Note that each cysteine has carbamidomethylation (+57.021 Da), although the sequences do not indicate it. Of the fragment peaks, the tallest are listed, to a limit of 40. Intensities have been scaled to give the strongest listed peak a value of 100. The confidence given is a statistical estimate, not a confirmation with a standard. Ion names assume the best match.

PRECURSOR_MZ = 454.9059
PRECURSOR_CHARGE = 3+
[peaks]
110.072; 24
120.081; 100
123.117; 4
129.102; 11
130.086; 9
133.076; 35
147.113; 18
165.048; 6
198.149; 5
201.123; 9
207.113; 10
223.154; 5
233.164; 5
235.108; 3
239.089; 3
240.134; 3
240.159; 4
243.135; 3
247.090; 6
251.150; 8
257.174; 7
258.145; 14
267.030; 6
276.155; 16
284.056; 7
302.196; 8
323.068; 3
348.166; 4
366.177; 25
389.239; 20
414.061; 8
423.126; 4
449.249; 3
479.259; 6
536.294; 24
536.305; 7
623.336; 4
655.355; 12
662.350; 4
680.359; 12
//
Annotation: 147.113 -> y1 | 276.155 -> y2 | 389.239 -> y3 | 536.305 -> y4 | 623.336 -> y5 | 680.359 -> y6 | 366.177 -> b3 | 479.259 -> b4 | 240.134 -> b4²⁺ | 129.102 -> y1-H2O | 130.086 -> y1-NH3 | 258.145 -> y2-H2O | 662.350 -> y6-H2O | 348.166 -> b3-H2O | 201.123 -> a2 | 207.113 -> internal SF-CO | 223.154 -> internal LH-CO | 235.108 -> internal SF | 243.135 -> internal LE | 251.150 -> internal LH | 110.072 -> immonium H | 120.081 -> immonium F
Match: DLHIGFGSFLEK (confident)
Modifications: none; Formula: C64H95N15O18; Calculated mass: 1361.6980 Da; Precursor mass error: -1.5 ppm; Cleavages seen: 8 of 11; Source protein: Integrin beta (itgb1b.1, B3DIV2); Taxon: Danio rerio; Observed mass: 1361.696 Da; Residues the ladder does not order: D1-H3, G5-F6

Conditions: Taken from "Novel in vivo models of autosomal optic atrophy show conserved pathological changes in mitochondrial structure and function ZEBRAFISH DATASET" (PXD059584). This one is from Danio rerio. Sample conditions: material: larval heads. Enzyme used for proteolysis: trypsin. Instrument for these spectra: Q Exactive. Note that fragments of known charge are reported as if singly charged.